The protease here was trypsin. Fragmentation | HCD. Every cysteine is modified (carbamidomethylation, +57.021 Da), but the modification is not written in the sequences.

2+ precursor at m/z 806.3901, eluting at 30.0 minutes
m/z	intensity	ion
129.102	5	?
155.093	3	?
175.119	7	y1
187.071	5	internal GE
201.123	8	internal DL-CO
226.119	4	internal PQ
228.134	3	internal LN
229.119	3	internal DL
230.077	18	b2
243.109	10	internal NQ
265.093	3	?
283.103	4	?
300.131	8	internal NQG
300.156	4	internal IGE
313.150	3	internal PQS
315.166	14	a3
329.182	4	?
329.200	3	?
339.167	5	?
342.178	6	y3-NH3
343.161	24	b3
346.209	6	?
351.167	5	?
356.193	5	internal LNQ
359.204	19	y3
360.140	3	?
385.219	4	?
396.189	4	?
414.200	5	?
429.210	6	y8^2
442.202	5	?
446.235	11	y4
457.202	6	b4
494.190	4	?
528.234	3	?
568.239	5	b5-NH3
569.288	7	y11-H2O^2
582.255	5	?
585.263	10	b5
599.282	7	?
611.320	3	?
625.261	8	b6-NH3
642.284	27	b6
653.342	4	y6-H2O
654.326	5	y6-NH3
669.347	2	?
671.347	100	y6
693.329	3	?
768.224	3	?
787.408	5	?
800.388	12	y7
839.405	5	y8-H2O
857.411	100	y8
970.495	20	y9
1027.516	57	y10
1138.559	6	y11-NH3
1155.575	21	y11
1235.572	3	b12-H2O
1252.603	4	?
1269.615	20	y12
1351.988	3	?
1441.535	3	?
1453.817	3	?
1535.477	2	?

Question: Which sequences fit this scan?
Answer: [Carbamyl]-ADLNQGIGEPQSPSR (99%)

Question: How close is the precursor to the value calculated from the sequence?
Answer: The theoretical m/z is 806.3897, which gives an error of +0.5 ppm.